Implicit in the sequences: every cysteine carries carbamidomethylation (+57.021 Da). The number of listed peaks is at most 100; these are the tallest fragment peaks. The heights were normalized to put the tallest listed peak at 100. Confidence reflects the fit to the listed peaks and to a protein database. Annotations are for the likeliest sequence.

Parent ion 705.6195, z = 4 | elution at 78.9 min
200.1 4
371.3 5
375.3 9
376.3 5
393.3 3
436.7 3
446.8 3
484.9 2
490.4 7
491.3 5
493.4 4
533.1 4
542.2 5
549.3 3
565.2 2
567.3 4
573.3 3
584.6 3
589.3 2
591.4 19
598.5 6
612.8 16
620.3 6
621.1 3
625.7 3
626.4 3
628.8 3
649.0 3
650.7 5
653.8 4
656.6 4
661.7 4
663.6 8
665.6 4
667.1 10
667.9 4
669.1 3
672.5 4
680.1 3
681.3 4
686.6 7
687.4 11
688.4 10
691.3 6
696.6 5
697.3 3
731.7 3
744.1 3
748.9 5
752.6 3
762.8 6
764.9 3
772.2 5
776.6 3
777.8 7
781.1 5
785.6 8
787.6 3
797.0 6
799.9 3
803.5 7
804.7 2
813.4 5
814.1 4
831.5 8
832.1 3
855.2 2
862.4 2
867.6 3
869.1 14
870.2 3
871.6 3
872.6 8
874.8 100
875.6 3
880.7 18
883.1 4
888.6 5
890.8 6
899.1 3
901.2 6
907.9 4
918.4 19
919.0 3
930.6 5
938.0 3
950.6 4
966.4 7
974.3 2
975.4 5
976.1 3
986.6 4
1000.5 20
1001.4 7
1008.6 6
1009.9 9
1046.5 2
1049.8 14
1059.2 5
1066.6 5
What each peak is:
y3 375.3
y4 490.4
y5 591.4
y6-NH3 687.4
y7-H2O 785.6
y7 803.5
y7 13C 804.7
y24+++ 874.8
b16++ 880.7
y17++ 918.4
b19-H2O++ or b19-NH3++ 1000.5
b20-H2O++ 1049.8
Possible identities: {"VVYATHSLNPLENEAVVASVLTDLSR + a sodium ion in place of a proton (+21.982 Da) (site open)": "high, 90%"}
Source protein: SAM-dependent MTase RsmB/NOP-type domain-containing protein (Tb11.01.8230, Q381D3); Organism: Trypanosoma brucei; Observed mass: 2818.449 Da

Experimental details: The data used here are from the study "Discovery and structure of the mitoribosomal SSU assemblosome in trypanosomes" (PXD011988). Sample organism: Trypanosoma brucei brucei TREU927. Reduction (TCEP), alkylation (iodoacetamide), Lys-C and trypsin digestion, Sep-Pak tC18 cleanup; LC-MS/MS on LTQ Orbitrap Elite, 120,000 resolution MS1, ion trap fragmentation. Recorded for this sample: strain: TREU927; material: affinity-purified mitoribosomal small subunit assembly intermediate. The peptides result from digestion with trypsin. The mass spectrometer was LTQ Orbitrap Elite. The fragment scans are low resolution (about ±0.5 m/z).